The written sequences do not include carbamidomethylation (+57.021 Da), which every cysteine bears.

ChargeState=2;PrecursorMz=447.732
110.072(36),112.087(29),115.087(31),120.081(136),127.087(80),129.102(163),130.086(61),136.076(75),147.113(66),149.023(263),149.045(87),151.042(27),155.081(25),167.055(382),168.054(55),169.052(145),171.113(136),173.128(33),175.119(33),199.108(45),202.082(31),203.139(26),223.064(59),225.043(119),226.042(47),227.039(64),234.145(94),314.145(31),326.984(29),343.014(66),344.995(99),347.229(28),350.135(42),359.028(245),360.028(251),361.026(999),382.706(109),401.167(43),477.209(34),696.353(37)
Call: PTSDLFSK
ID confidence: tentative
Ion assignments:
  120.081 immonium F
  129.102 y_1-H2O
  130.086 y_1-NH3
  147.113 y_1
  171.113 a_2
  199.108 b_2
  234.145 y_2
  401.167 b_4
  696.353 y_6

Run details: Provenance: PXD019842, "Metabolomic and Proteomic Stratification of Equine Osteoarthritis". Organism(s): Equus caballus. Experimental condition: material: synovial fluid; extract: ProteoMiner depleted. The proteins had been digested by trypsin. The mass spectrometer used for acquisition was Q Exactive.